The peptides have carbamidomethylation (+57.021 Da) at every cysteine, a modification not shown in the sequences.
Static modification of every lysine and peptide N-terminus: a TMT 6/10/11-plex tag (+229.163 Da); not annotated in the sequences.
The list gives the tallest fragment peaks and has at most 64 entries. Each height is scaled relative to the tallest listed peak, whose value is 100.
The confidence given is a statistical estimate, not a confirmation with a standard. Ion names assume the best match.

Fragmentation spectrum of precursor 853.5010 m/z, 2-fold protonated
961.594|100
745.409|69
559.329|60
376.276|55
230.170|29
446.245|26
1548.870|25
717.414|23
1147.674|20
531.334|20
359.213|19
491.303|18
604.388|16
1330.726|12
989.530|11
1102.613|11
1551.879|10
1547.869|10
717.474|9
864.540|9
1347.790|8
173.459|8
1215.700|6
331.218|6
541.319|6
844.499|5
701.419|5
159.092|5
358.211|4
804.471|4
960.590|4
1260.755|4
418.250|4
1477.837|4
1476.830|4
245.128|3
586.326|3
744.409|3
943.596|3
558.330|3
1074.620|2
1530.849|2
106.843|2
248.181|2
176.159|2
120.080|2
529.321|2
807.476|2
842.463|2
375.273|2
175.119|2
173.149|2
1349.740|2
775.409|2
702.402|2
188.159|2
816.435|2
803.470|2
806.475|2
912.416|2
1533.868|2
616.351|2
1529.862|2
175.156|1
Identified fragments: 376.276 = y1 +K | 491.303 = y2 +D | 604.388 = y3 +I | 717.474 = y4 +L | 864.540 = y5 +F | 961.594 = y6 +P | 1147.674 = y7 +W | 1260.755 = y8 +L | 1347.790 = y9 +S | 359.213 = b1 +E | 446.245 = b2 +S | 559.329 = b3 +L | 745.409 = b4 +W | 842.463 = b5 +P | 989.530 = b6 +F | 1102.613 = b7 +L | 1215.700 = b8 +I | 1330.726 = b9 +D | 541.319 = b3-H2O | 331.218 = a1 | 418.250 = a2 | 531.334 = a3 | 717.414 = a4 | 1074.620 = a7 | 844.499 = parent-H2O^2 | 245.128 = PF internal | 358.211 = PFL internal | 586.326 = PFLID internal | 120.080 = imm(F) | 159.092 = imm(W) | 230.170 = intact tag
Call: ESLWPFLIDK - confident
Modifications: only the fixed ones
Calculated mass: 1704.9856 Da
Precursor mass error: +1.1 ppm
Share of listed intensity explained: 82%
Cleavages seen: 9 of 9
Source protein: Methionine adenosyltransferase 2 subunit beta (MAT2B, Q9NZL9)
Order taken from the database: none

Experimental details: This one is from Homo sapiens. Experimental condition: material: sperm from semen; clinical group: normal. The peptides come from proteins digested with trypsin. Fragmentation was carried out by HCD, with Orbitrap Fusion as the instrument.